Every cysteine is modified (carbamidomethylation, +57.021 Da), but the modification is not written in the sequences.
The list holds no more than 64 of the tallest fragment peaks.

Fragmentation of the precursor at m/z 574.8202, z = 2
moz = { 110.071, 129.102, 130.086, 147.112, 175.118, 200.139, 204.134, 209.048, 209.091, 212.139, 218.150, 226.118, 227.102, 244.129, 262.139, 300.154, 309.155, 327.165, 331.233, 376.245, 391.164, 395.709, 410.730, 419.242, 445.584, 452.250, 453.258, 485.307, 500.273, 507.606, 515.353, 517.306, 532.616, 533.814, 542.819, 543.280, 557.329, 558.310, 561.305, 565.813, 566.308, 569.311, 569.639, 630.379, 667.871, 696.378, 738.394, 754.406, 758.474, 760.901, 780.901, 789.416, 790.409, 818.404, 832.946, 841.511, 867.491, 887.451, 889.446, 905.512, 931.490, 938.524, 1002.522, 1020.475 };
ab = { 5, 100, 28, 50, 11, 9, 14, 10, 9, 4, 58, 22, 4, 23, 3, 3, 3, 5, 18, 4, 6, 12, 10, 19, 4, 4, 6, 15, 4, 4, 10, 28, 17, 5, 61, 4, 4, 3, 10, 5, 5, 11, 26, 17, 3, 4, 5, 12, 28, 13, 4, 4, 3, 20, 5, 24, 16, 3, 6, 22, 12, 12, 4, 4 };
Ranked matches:
* DKM[+15.9949]KDAIIAK (99%)
Backbone bonds with an ion: 8 of 9
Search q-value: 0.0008
Protein: Programmed cell death 6-interacting protein (PDCD6IP, Q8WUM4)
Taxon: Homo sapiens
Precursor neutral mass: 1147.626 Da
Assignments: y1-H2O 129.102 | y1-NH3 130.086 | y1 147.112 | y2-H2O 200.139 | y2 218.150 | b2-H2O 226.118 | b2-NH3 227.102 | b2 244.129 | int(DAI) 300.154 | b3-CH4SO 327.165 | y3 331.233 | b3 391.164 | y8(2+) 453.258 | y9-CH4SO(2+) 485.307 | y5 515.353 | y9(2+) 517.306 | prec-CH4SO(2+) 542.819 | prec-H2O(2+) 565.813 | prec-NH3(2+) 566.308 | y6 630.379 | b7-CH4SO 754.406 | y7 758.474 | a7 790.409 | b7 818.404 | y8-CH4SO 841.511 | b8-CH4SO 867.491 | y8 905.512 | b8 931.490 | b9-CH4SO 938.524 | b9 1002.522

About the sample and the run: The sample originates from Homo sapiens. Recorded for this sample: material: right atrium biopsy; clinical group: mitral valve regurgitation; fraction: 12. Peptides were produced with trypsin as the protease. Spectra were acquired by HCD fragmentation; the instrument was Q Exactive.